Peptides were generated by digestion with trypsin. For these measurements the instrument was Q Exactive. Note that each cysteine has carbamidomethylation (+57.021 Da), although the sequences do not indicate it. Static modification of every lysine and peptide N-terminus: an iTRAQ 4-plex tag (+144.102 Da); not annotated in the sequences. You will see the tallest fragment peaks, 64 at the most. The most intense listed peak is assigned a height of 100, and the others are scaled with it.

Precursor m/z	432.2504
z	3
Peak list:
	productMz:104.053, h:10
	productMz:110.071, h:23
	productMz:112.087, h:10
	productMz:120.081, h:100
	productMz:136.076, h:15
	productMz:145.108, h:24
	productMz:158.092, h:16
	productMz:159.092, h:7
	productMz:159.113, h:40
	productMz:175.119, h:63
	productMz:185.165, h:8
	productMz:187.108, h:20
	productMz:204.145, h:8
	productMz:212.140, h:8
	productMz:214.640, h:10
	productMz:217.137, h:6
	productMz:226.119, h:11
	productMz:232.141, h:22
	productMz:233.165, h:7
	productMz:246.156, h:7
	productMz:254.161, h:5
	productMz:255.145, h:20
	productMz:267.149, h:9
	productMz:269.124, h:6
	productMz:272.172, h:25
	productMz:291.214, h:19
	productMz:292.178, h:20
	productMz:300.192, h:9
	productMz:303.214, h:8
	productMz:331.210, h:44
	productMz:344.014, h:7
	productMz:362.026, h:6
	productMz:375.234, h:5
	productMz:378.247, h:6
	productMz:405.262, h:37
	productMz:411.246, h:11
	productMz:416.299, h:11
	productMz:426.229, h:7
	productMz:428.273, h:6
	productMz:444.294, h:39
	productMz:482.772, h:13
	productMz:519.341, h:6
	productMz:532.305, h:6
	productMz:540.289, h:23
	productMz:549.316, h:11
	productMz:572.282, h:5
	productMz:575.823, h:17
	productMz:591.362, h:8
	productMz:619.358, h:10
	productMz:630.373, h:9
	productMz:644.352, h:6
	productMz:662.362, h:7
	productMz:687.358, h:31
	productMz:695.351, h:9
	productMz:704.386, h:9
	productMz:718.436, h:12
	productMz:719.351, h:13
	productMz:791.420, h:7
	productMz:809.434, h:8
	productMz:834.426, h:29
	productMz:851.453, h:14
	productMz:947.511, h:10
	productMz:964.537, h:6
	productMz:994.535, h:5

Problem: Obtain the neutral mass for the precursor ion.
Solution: 1293.729 Da, found by subtracting 1.00728 from the m/z and multiplying the difference by 3.

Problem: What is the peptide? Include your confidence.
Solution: SVIFFERPR
Estimated confidence: firm

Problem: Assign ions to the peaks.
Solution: 112.087 imm(R-NH3) | 120.081 imm(F) | 145.108 tag ion | 158.092 y1-NH3 | 175.119 y1 | 204.145 a1 | 214.640 y3++ | 232.141 b1 | 254.161 y2-H2O | 255.145 y2-NH3 | 272.172 y2 | 303.214 a2 | 331.210 b2 | 411.246 y3-NH3 | 416.299 a3 | 426.229 y6++ | 428.273 y3 | 444.294 b3 | 482.772 y7++ | 532.305 y8++ | 540.289 y4-NH3 | 591.362 b4 | 687.358 y5-NH3 | 704.386 y5 | 834.426 y6-NH3 | 851.453 y6 | 947.511 y7-NH3 | 964.537 y7

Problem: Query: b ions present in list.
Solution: b1, b2, b3 and b4.

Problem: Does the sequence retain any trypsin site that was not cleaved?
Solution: Zero missed sites.

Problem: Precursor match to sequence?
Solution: The deviation from the calculated m/z of 432.2511 is -1.7 ppm.